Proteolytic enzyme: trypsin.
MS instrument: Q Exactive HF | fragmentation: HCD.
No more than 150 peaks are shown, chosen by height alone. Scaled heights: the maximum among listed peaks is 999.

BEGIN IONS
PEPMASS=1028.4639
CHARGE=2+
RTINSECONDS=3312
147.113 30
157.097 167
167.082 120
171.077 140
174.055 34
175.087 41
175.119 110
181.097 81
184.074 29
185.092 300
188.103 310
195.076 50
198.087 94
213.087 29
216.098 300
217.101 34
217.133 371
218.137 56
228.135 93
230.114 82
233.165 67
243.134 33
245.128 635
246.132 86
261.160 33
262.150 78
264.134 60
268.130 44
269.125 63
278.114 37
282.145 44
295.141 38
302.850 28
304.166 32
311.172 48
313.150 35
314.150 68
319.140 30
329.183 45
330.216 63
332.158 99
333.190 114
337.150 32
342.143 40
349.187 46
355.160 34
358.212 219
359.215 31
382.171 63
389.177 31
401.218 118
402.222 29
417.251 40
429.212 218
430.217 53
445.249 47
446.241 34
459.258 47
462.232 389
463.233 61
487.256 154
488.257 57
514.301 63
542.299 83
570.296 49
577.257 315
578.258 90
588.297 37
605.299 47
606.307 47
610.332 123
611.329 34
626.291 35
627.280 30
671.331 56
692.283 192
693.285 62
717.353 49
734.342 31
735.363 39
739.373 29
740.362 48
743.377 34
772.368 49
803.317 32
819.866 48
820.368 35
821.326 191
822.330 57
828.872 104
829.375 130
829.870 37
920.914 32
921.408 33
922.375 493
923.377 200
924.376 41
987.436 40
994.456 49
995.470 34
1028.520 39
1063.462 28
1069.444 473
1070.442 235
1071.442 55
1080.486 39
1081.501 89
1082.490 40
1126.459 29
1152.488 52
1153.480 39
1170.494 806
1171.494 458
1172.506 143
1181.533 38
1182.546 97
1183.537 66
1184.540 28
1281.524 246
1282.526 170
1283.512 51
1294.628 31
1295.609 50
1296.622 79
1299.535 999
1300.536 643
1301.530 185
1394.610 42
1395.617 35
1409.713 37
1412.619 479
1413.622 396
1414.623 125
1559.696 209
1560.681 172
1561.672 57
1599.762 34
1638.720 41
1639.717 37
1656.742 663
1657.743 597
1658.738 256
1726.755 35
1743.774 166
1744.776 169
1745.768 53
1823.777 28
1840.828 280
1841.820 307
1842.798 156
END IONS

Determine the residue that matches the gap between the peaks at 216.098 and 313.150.
Observed difference: 97.052. Matching residue: proline (P). Residue mass: 97.053.

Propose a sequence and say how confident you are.
NTPSPFIETFTEDDEASR
ID confidence: 99%

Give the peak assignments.
1299.54 -> y11; 1170.49 -> y10; 1656.74 -> y14; 1300.54 -> y11 M+1; 245.13 -> y2-NH3; 1657.74 -> y14 M+1; 922.38 -> y8; 1412.62 -> y12; 1069.44 -> y9; 1171.49 -> y10 M+1; 1413.62 -> y12 M+1; 462.23 -> y4; 577.26 -> y5; 188.10 -> a2; 1841.82 -> y16 M+1; 185.09 -> internal PS; 216.10 -> b2; 1840.83 -> y16; 1658.74 -> y14 M+2; 1281.52 -> y11-H2O; 1070.44 -> y9 M+1; 358.21 -> internal PFI; 429.21 -> internal PSPF; 1559.70 -> y13; 923.38 -> y8 M+1; 692.28 -> y6; 821.33 -> y7; 1301.53 -> y11 M+2; 1282.53 -> y11-H2O M+1; 1744.78 -> y15 M+1; 157.10 -> internal PS-CO; 1743.77 -> y15; 487.26 -> internal PFIE; 1172.51 -> y10 M+2; 829.38 -> y14^2 M+1; 1414.62 -> y12 M+2; 167.08 -> internal PS-H2O; 333.19 -> y3; 175.12 -> y1; 828.87 -> y14^2; 332.16 -> internal SPF; 198.09 -> b2-H2O; 578.26 -> y5 M+1; 246.13 -> y2-NH3 M+1; 542.30 -> internal PSPFI; 262.15 -> y2; 314.15 -> internal SPF-H2O; 233.17 -> internal FI-CO; 382.17 -> b4-H2O; 693.29 -> y6 M+1; 463.23 -> y4 M+1; 264.13 -> internal PSP-H2O; 822.33 -> y7 M+1; 488.26 -> internal PFIE M+1; 1071.44 -> y9 M+2; 1745.77 -> y15 M+2; 430.22 -> internal PSPF M+1; 1152.49 -> y10-H2O; 740.36 -> b7-NH3; 819.87 -> y14-H2O^2; 282.15 -> internal PSP; 1394.61 -> y12-H2O; 1638.72 -> y14-H2O; 924.38 -> y8 M+2; 295.14 -> b3-H2O; 1639.72 -> y14-H2O M+1; 829.87 -> y14^2 M+2; 1395.62 -> y12-H2O M+1; 626.29 -> b6-H2O; 1726.76 -> y15-NH3; 820.37 -> y14-H2O^2 M+1; 313.15 -> b3; 217.10 -> b2 M+1; 921.41 -> y16^2 M+1; 243.13 -> internal IE; 261.16 -> internal FI; 803.32 -> y7-H2O; 920.91 -> y16^2; 359.22 -> internal PFI M+1; 627.28 -> b6-NH3; 739.37 -> b7-H2O

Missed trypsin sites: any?
There are none.

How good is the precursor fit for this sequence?
The computed m/z is 1028.4607; the error is therefore +3.1 ppm.